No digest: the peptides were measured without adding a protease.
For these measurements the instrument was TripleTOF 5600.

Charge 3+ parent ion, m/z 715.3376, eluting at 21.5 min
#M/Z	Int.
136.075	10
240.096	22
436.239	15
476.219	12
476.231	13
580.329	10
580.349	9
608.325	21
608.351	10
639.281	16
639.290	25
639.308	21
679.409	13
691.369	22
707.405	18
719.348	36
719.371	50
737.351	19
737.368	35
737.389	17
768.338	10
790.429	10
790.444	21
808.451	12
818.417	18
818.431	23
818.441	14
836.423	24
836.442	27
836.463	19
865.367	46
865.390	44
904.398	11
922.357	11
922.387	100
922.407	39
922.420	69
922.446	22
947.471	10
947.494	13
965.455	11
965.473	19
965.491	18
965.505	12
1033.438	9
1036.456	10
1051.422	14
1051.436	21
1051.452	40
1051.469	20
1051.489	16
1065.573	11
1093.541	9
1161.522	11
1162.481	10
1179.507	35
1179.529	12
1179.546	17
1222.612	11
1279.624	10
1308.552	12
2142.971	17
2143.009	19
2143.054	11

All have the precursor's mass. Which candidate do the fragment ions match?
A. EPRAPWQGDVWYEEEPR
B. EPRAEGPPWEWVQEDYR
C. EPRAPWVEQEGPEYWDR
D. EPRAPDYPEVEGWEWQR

Candidate C.

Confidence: very strong, 99%
Ions assigned:
* 136.075 = imm. Y
* 436.239 = b4-H2O+
* 476.231 = y3+
* 608.325 = int. PRAPW
* 639.290 = y4+
* 707.405 = int. PRAPWV
* 719.371 = b6-H2O+
* 737.368 = b6+
* 768.338 = y5+
* 808.451 = a7+
* 818.431 = b7-H2O+
* 836.442 = b7+
* 865.390 = y6+
* 904.398 = y7-H2O+
* 922.407 = y7+
* 947.471 = b8-H2O+
* 965.491 = b8+
* 1033.438 = y8-H2O+
* 1051.452 = y8+
* 1093.541 = b9+
* 1161.522 = y9-H2O+
* 1162.481 = y9-NH3+
* 1179.507 = y9+
* 1222.612 = b10+
* 1279.624 = b11+
* 1308.552 = y10+